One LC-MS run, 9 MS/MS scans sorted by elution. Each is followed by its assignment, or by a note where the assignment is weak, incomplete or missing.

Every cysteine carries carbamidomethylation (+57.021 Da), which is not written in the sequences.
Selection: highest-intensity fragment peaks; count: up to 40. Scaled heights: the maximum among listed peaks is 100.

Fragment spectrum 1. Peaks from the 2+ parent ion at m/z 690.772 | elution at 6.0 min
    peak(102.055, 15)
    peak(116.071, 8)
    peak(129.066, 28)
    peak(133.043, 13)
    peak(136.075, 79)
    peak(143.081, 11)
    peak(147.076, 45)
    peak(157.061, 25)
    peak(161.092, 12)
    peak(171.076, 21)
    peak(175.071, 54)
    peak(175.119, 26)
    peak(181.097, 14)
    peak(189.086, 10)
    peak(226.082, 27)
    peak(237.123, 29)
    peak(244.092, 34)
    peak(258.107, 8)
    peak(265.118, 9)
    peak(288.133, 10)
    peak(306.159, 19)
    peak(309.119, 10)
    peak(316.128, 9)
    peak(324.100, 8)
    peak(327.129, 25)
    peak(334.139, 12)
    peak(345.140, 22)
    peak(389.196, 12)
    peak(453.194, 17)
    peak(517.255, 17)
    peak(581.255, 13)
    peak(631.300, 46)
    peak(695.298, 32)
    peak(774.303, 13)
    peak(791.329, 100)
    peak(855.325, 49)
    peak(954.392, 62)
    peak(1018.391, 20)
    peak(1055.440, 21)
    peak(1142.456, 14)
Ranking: {"SSSTYCNQM(+15.99)MR": "85%", "SSSTYCNQMM(+15.99)R": "15%"}
Positional isomers that this scan does not fully resolve.
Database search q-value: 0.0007; Organism: Homo sapiens; Order not shown by the fragments: S3-T4
Fragment assignments for the leading candidate: 175.119: y1 +R | 306.159: y2 +M | 453.194: y3 +M(+15.99) | 581.255: y4 +Q | 695.298: y5 +N | 855.325: y6 +C | 1018.391: y7 +Y | 175.071: b2 +SS | 389.196: y3-CH4SO | 517.255: y4-CH4SO | 631.300: y5-CH4SO | 791.329: y6-CH4SO | 954.392: y7-CH4SO | 1055.440: y8-CH4SO | 157.061: b2-H2O | 244.092: b3-H2O | 345.140: b4-H2O | 147.076: a2 | 161.092: internal-ST-CO | 171.076: internal-ST-H2O | 189.086: internal-ST | 237.123: internal-TY-CO | 265.118: internal-TY | 324.100: internal-YC | 133.043: imm(C(cam)) | 136.075: imm(Y)

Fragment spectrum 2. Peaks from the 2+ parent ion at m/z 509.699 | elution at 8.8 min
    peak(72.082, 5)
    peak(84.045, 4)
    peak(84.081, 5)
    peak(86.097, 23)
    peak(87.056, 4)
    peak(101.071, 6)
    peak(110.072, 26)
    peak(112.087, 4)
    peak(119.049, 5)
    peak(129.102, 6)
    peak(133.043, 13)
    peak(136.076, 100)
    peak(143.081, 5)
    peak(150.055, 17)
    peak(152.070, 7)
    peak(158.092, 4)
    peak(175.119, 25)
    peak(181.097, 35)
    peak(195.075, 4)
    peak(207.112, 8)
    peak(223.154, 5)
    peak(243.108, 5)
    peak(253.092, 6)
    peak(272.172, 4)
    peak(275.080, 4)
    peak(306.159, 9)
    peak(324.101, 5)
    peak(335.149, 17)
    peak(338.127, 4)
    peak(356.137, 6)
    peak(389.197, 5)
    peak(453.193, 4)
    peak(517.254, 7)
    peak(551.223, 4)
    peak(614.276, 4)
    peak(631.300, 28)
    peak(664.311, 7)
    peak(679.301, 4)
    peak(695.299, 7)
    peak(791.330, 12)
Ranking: {"YCNQM(+15.99)MR": "55%", "anything else": "45%"}
Fragment assignments: 175.119: y1 +R | 306.159: y2 +M | 453.193: y3 +M(+15.99) | 695.299: y5 +NQ | 324.101: b2 +YC | 158.092: y1-NH3 | 389.197: y3-CH4SO | 517.254: y4-CH4SO | 631.300: y5-CH4SO | 791.330: y6-CH4SO | 84.045: imm(Q-NH3) | 87.056: imm(N) | 101.071: imm(Q) | 112.087: imm(R-NH3) | 133.043: imm(C(cam)) | 136.076: imm(Y)

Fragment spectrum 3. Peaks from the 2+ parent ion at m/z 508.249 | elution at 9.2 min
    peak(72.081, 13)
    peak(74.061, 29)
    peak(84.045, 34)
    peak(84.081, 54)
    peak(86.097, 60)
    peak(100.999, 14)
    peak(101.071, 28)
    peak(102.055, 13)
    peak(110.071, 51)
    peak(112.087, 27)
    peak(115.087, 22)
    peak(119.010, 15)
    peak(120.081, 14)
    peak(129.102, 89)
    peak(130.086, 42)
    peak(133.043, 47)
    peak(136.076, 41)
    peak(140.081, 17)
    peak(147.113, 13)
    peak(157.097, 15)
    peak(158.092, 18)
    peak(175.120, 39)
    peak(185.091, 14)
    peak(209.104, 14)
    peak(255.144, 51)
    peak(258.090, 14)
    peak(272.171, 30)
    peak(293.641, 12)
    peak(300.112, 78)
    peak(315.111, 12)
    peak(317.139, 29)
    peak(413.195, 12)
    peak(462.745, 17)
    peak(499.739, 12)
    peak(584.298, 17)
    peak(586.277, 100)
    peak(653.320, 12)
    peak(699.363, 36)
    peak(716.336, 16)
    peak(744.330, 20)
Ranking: {"RCICPPGR": "35%", "anything else": "65%"}
Fragment assignments: 175.120: y1 +R | 586.277: y5 | 293.641: y5++ | 699.363: y6 +I | 317.139: b2 +RC | 158.092: y1-NH3 | 300.112: b2-NH3 | 413.195: b3-NH3 | 499.739: precursor-NH3++ | 86.097: imm(L/I) | 112.087: imm(R-NH3) | 133.043: imm(C(cam))

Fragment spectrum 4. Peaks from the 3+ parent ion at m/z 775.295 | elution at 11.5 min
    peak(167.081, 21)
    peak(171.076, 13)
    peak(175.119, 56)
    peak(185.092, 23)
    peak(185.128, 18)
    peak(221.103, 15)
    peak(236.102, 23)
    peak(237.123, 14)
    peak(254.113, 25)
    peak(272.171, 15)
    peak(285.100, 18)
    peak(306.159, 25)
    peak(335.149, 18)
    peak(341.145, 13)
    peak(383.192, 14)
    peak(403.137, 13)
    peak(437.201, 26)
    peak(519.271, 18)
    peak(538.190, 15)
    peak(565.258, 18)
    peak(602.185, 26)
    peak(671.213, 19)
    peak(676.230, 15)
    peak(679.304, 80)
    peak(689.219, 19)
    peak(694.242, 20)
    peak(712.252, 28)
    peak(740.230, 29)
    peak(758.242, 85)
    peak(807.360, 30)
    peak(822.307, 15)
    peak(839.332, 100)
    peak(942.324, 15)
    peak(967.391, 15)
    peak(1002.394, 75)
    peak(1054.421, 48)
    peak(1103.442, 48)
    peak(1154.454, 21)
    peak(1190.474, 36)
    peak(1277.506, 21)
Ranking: {"HM(+15.99)DSDSSPSSSSTYCNQMMR": "98%"}
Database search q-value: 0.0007; Organism: Homo sapiens; Order not shown by the fragments: H1-M2, D3-D5, S7-S10
Fragment assignments: 175.119: y1 +R | 306.159: y2 +M | 437.201: y3 +M | 565.258: y4 +Q | 679.304: y5 +N | 839.332: y6 +C | 1002.394: y7 +Y | 1103.442: y8 +T | 1190.474: y9 +S | 1277.506: y10 +S | 285.100: b2 +HM(+15.99) | 602.185: b5 +DSD | 689.219: b6 +S | 822.307: y6-NH3 | 221.103: b2-CH4SO | 538.190: b5-CH4SO | 671.213: b6-H2O | 712.252: b7-CH4SO | 758.242: b7-H2O | 942.324: b9-H2O | 167.081: internal-SP-H2O | 185.092: internal-SP | 403.137: internal-CNQ

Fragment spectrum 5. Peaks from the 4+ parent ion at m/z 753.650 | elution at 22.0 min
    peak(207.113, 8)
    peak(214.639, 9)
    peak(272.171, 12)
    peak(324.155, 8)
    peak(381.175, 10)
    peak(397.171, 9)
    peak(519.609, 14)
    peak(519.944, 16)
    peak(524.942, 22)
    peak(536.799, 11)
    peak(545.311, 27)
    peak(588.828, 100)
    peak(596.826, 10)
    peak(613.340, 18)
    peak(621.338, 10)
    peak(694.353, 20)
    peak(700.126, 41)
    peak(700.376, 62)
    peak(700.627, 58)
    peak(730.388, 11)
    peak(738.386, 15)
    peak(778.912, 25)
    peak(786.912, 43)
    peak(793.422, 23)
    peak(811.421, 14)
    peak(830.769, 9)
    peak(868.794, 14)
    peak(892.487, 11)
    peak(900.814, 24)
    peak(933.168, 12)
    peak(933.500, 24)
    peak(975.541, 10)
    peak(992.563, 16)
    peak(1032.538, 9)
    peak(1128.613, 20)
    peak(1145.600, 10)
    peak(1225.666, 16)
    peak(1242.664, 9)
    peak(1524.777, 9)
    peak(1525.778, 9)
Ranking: {"DVPPLQAARPAPPEPP(+15.99)ADSPPAGPLERPR": "15%", "DVPPLQAARPAPPEP(+15.99)PADSPPAGPLERPR": "15%", "anything else": "70%"}
Positional isomers that this scan does not fully resolve.
Fragment assignments for the leading candidate: 272.171: y2 +PR | 214.639: y3++ +R | 992.563: y9 | 545.311: y10++ +P | 588.828: y11++ +S | 738.386: y14++ +P(+15.99)AD | 786.912: y15++ +P | 524.942: y15+++ | 1032.538: y20++ | 830.769: y24+++ | 900.814: y26+++ +PL | 933.168: y27+++ +P | 700.126: y27++++ | 975.541: y9-NH3 | 536.799: y10-NH3++ | 324.155: internal-PPE | 397.171: internal-PP(+15.99)AD | 700.376: y27++++ 13C | 700.627: y27++++ 13C2 | 933.500: y27+++ 13C

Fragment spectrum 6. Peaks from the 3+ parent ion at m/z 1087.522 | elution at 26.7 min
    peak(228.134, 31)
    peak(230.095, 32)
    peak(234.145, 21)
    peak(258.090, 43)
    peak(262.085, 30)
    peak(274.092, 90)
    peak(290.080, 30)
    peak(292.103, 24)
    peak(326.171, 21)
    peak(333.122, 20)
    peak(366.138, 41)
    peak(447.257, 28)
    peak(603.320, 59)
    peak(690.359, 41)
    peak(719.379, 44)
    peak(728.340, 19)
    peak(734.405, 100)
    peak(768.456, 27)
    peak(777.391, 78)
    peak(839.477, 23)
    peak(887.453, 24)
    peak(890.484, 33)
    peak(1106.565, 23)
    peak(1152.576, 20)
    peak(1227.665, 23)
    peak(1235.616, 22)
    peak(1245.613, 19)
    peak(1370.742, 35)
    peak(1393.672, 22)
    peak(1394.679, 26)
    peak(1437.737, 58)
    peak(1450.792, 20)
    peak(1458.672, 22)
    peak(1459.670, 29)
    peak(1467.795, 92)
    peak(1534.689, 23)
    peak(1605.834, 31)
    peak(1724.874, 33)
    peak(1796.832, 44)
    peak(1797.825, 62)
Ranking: {"VKEACGELTGTVCEPCPPGTYIAHLNGLSK with an M+2 precursor": "60%", "anything else": "40%"}
Fragment assignments: 234.145: y2 +SK | 839.477: y8 | 1370.742: y13 | 1467.795: y14 +P | 734.405: y14++ | 1724.874: y16 +PC | 1245.613: b12 | 1534.689: b14 +CE

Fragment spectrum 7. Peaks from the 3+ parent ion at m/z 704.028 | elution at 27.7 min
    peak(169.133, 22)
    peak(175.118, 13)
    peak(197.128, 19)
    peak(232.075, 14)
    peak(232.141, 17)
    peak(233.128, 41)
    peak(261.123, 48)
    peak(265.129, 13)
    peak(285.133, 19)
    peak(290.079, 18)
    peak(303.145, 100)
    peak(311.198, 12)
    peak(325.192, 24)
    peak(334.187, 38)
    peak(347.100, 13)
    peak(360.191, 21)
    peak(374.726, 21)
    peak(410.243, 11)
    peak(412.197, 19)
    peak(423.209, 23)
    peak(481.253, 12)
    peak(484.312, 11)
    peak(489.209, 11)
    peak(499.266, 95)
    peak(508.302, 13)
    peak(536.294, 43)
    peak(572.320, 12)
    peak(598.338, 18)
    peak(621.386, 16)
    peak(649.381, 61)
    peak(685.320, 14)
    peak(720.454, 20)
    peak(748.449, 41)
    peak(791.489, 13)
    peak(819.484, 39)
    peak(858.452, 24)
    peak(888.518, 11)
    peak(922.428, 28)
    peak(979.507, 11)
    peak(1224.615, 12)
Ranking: {"ERHIIVACEGSPYVPVHF": "98%"}
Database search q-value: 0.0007; Organism: Homo sapiens; Order not shown by the fragments: E1-H3, E9-S11, P12-Y13, P15-V16, H17-F18
Fragment assignments: 303.145: y2 +HF | 499.266: y4 +PV | 598.338: y5 +V | 858.452: y7 +PY | 423.209: b3 +ERH | 536.294: b4 +I | 649.381: b5 +I | 325.192: b5++ | 748.449: b6 +V | 374.726: b6++ | 819.484: b7 +A | 410.243: b7++ | 979.507: b8 +C | 285.133: y2-H2O | 481.253: b8-H2O++ | 508.302: a4 | 621.386: a5 | 720.454: a6 | 791.489: a7 | 169.133: internal-VP-CO | 197.128: internal-VP | 232.075: internal-AC | 233.128: internal-PY-CO | 261.123: internal-PY | 290.079: internal-CE | 334.187: internal-PVH | 347.100: internal-CEG | 360.191: internal-PYV

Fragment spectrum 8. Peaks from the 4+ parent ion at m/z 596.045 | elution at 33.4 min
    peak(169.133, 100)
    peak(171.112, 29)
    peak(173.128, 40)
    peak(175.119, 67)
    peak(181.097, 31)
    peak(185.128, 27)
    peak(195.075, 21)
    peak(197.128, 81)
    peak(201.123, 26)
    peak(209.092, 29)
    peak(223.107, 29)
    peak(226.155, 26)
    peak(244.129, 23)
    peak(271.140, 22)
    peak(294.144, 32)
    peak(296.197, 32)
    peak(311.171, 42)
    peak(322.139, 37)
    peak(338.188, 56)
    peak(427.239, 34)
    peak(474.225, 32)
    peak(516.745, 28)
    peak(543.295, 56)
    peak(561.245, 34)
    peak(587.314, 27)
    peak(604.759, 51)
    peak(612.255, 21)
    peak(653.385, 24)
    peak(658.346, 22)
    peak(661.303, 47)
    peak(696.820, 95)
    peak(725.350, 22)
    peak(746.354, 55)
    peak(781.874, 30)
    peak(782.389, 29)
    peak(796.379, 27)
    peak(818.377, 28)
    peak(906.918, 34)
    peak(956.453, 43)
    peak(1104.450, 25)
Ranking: unidentified

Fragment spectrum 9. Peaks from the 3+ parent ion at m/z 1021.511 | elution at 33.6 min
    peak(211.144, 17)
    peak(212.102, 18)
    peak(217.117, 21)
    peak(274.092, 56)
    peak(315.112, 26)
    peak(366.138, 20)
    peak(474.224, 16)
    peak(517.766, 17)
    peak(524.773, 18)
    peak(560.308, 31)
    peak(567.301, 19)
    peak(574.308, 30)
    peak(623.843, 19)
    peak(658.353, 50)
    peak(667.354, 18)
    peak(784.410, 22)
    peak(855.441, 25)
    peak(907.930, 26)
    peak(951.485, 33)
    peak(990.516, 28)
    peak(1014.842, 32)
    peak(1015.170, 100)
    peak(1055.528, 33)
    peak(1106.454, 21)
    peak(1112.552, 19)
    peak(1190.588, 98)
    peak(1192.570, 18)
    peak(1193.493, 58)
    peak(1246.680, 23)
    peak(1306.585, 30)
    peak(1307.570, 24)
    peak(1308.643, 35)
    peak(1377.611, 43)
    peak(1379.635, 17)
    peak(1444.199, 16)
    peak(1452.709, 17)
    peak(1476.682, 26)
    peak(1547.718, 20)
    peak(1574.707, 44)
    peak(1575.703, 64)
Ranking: {"LPGCPRGVNPVVSYAVALSCQCALCRR with an M+2 precursor": "90%"}
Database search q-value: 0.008; Order not shown by the fragments: L1-P2, G3-R6, G7-V8, Y14-A15, V16-R27
Fragment assignments: 907.930: y15++ | 1055.528: y18++ +PVV | 1112.552: y19++ +N | 1190.588: y21++ +GV | 211.144: b2 +LP | 951.485: b9 | 524.773: b10++ +P | 574.308: b11++ +V | 1246.680: b12 +V | 623.843: b12++ | 667.354: b13++ +S | 784.410: b15++ +YA | 474.224: y3-NH3 | 658.353: y5-NH3 | 1193.493: y9-NH3 | 1306.585: y10-NH3 | 1377.611: y11-NH3 | 1476.682: y12-NH3 | 1547.718: y13-NH3 | 1308.643: y23-NH3++ | 1014.842: precursor-H2O+++ | 1015.170: precursor-NH3+++ | 212.102: internal-NP | 315.112: internal-PGC

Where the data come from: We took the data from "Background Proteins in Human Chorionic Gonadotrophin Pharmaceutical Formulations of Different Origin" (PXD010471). Sample source (organism): Homo sapiens. Proteolysis: trypsin. Spectra were recorded on Q Exactive using HCD fragmentation.